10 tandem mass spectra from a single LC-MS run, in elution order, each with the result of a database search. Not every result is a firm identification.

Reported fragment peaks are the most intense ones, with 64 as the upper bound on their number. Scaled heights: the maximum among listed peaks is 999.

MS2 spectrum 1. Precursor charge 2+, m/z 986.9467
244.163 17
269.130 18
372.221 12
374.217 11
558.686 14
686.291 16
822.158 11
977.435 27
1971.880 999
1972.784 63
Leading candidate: unidentified

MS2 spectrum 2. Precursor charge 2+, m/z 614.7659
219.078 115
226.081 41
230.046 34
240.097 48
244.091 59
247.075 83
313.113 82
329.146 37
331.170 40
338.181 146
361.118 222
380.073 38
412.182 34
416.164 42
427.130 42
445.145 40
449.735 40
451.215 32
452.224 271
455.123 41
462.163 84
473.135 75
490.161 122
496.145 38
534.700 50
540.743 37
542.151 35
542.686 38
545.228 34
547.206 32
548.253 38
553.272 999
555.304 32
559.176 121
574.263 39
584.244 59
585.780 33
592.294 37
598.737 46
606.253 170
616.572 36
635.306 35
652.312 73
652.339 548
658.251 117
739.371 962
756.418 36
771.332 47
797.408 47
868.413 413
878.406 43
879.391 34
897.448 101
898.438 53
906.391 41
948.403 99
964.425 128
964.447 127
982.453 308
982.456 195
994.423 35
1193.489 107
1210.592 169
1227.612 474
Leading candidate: none found

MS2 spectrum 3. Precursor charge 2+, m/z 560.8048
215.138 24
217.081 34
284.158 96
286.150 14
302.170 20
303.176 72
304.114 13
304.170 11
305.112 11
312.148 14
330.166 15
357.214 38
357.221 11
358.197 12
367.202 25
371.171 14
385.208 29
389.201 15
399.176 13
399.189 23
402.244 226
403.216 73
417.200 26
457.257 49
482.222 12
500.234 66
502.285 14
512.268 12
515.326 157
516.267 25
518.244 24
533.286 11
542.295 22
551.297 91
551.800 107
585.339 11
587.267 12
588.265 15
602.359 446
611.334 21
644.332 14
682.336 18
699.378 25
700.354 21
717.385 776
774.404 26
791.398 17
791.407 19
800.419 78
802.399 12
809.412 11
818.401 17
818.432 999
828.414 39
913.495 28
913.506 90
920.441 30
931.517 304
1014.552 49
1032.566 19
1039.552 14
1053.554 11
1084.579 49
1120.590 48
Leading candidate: no peptide assigned

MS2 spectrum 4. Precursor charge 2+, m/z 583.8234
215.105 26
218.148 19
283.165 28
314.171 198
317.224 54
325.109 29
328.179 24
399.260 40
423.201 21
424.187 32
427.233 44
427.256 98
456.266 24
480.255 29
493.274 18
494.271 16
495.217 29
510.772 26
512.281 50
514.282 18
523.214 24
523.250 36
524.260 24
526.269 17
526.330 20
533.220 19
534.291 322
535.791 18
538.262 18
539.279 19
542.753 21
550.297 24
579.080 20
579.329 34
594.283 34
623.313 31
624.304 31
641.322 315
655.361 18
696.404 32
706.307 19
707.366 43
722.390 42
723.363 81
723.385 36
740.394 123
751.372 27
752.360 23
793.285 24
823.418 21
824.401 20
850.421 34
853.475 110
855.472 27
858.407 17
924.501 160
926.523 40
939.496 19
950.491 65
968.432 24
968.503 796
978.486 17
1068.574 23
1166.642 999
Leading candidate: unidentified

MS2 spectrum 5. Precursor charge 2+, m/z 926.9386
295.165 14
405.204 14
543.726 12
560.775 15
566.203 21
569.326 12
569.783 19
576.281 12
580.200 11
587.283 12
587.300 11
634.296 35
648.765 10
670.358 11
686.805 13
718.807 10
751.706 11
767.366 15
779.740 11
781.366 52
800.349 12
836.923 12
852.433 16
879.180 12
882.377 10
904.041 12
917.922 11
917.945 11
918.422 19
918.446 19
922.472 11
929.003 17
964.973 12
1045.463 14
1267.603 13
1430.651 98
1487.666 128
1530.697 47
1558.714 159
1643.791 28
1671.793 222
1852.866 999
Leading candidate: no reliable match

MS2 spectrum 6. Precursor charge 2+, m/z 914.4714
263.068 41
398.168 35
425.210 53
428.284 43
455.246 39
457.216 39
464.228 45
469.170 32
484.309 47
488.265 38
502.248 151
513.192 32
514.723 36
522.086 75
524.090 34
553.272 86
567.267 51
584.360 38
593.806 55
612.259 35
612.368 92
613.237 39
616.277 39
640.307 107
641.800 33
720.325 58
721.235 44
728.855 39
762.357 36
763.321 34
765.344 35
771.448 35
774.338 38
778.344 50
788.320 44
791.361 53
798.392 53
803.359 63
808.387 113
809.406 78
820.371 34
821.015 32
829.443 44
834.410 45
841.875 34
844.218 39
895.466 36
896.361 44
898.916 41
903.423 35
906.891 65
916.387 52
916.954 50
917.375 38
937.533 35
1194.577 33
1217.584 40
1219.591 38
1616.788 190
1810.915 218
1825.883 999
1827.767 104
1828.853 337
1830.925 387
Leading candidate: unassigned

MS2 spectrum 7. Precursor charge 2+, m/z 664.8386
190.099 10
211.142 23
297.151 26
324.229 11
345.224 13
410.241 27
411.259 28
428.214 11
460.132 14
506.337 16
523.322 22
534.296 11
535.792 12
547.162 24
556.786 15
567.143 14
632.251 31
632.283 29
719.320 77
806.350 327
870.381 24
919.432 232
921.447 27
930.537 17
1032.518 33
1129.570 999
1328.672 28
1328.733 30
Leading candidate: not identified

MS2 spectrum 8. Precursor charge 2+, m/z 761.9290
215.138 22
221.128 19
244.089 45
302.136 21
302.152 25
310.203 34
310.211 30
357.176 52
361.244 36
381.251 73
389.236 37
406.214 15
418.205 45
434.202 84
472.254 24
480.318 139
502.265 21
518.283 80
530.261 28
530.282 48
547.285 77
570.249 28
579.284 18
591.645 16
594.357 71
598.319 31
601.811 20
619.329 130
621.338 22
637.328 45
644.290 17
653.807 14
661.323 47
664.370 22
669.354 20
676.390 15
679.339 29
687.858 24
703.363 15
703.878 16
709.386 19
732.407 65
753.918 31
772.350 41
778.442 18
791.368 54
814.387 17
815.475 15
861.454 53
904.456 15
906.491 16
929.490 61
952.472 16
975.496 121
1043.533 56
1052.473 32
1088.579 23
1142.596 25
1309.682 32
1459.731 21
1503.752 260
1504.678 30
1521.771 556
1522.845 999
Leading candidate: no peptide assigned
Seems to contain ions of: FTANLNEITEIEK (2+, m/z 761.39): y3 389.236, b4 434.202, y4 518.283, b5 547.285, y5 619.329, y7 861.454, y8 975.496, y9 1088.579

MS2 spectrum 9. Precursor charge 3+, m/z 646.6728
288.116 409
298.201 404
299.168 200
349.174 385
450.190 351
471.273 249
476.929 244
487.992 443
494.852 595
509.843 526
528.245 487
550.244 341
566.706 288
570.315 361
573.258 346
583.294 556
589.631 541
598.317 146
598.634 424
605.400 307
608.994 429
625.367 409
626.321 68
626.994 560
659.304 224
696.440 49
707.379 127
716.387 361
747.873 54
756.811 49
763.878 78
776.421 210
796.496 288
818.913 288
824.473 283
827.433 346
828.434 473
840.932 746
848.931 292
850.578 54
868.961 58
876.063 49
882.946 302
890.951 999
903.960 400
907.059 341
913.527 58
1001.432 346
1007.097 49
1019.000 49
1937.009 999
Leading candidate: no confident match

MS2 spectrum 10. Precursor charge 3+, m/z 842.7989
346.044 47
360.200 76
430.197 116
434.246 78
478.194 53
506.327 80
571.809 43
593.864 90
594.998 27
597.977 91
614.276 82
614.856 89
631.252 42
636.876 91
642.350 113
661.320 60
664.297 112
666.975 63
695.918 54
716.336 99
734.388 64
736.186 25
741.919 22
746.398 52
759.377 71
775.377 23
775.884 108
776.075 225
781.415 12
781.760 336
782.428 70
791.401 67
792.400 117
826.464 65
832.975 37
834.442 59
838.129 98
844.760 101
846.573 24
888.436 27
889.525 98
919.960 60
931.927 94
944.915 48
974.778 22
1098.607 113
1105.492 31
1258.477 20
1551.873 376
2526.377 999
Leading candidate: no reliable match

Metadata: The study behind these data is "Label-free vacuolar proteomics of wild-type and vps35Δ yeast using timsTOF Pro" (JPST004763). Species of origin: Saccharomyces cerevisiae. Experimental condition: strain: BY4741; material: isolated vacuoles; genotype: vps35 deletion; time: stationary phase. The peptides come from proteins digested with trypsin. Recorded on timsTOF Pro.